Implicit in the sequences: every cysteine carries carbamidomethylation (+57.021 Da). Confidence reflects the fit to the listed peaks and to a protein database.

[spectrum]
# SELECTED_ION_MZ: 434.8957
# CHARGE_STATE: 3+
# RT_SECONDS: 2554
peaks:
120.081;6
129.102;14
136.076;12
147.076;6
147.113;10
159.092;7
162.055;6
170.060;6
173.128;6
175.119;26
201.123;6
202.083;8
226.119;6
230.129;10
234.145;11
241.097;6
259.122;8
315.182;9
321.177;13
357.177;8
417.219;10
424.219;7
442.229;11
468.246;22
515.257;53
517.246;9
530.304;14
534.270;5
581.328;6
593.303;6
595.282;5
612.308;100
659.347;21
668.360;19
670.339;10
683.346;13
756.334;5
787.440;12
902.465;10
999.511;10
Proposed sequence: KPDTIDVQQMK
Estimated confidence: highly likely, 90%
Molecular formula: C55H95N15O19S | Precursor error: +0.3 ppm | Explained intensity: 14% | Precursor neutral mass: 1301.665 Da
Interpreted peaks: 147.113 [y1], 534.270 [y4], 442.229 [b4], 670.339 [b6], 129.102 [y1-H2O], 517.246 [y4-NH3], 259.122 [y4-NH3 2+], 424.219 [b4-H2O]

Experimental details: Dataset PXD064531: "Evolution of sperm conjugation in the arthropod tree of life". The protease here was trypsin. The instrument was Orbitrap Fusion Lumos.